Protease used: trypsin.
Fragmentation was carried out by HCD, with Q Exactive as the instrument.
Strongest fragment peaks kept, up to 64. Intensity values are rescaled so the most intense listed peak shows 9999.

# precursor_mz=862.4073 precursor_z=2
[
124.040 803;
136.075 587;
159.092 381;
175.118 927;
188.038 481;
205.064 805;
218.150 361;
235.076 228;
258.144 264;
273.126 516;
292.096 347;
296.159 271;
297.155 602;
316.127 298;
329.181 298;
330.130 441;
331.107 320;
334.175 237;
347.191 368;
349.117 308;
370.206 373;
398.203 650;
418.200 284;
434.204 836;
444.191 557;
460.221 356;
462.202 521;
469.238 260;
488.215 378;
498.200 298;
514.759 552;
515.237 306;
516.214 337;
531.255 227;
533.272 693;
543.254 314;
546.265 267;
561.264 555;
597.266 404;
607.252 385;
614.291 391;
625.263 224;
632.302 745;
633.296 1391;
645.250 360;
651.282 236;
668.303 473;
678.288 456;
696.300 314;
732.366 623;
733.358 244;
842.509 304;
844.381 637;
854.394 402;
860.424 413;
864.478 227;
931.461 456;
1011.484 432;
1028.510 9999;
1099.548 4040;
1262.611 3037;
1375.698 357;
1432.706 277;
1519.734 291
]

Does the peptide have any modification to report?
Yes, specifically oxidation on M2.

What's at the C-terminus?
Arginine, written R.

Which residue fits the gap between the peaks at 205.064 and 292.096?
Gap: 87.032 | Match: serine (S) | Residue mass: 87.032

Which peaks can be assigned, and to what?
175.118 = y1, 418.200 = y3, 546.265 = y4, 633.296 = y5, 732.366 = y6, 860.424 = y7, 931.461 = y8, 1028.510 = y9, 514.759 = y9(2+), 1099.548 = y10, 1262.611 = y11, 1375.698 = y12, 1432.706 = y13, 1519.734 = y14, 205.064 = b2, 292.096 = b3, 349.117 = b4, 462.202 = b5, 625.263 = b6, 696.300 = b7, 1011.484 = y9-NH3, 331.107 = b4-H2O, 398.203 = b5-CH4SO, 444.191 = b5-H2O, 561.264 = b6-CH4SO, 607.252 = b6-H2O, 632.302 = b7-CH4SO, 678.288 = b7-H2O, 434.204 = a5, 597.266 = a6, 668.303 = a7, 235.076 = internal-M[Oxidation]S, 258.144 = internal-SGL, 297.155 = internal-PAQ, 334.175 = internal-GLY, 136.075 = imm(Y)

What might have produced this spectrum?
* GM[Oxidation]SGLYAPAQVSQQDR | 99%

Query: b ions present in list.
b2, b3, b4, b5, b6 and b7.

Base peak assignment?
For m/z 1028.510, the assignment is y9: the last 9 residues (PAQVSQQDR), charge 1+.